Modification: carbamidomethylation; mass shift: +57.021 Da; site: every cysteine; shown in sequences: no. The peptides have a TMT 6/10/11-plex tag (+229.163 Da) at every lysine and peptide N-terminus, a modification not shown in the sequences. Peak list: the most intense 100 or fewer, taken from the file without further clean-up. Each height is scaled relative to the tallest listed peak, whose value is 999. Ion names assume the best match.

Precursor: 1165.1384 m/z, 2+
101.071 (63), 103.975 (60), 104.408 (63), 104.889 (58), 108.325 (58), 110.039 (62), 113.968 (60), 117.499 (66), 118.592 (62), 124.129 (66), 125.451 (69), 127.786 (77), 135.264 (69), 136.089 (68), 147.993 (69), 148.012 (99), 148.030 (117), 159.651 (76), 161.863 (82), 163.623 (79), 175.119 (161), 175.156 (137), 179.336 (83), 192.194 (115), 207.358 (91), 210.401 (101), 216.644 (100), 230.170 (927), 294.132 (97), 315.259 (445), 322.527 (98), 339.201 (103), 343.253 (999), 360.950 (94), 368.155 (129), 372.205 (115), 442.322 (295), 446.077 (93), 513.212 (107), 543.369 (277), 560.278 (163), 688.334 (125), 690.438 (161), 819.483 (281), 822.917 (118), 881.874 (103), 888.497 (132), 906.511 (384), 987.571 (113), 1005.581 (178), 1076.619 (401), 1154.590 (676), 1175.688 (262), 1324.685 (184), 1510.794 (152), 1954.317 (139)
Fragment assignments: 175.12 (y(1) +R); 560.28 (y(4) +EQQ); 688.33 (y(6) +GA); 1154.59 (y(10)); 1324.69 (y(12) +AV); 1510.79 (y(14) +SV); 343.25 (b(1) +L); 442.32 (b(2) +V); 543.37 (b(3) +T); 690.44 (b(4) +F); 819.48 (b(5) +E); 906.51 (b(6) +S); 1005.58 (b(7) +V); 1076.62 (b(8) +A); 1175.69 (b(9) +V); 888.50 (b(6)-H2O); 987.57 (b(7)-H2O); 315.26 (a(1)); 339.20 (int(PLQ)); 101.07 (imm Q); 230.17 (whole tag)
Putative peptide: LVTFESVAVPLQQGAEQQR - 0.99
Modified residues: only the fixed ones; Formula: C100[13C]4H170N27[15N]O32; Bond coverage: 12 of 18; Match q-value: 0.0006; From protein: Protein transport protein Sec31A (Sec31a, Q3UPL0); Location: 404-422; Order taken from the database: P10-Q13, G14-A15, E16-Q18

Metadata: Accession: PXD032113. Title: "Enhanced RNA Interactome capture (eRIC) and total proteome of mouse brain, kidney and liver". The sample material stems from Mus musculus. Ex vivo enhanced RNA interactome capture (eRIC) was used to define the RNA-bound proteomes of mouse brain, kidney and liver, comparing UV-crosslinked organ cryosections with non-crosslinked controls and with the total proteome input. Sample conditions: strain: C57BL/6J; genotype: wild type. Cleaved with trypsin. The instrument in this experiment was Orbitrap Fusion Lumos.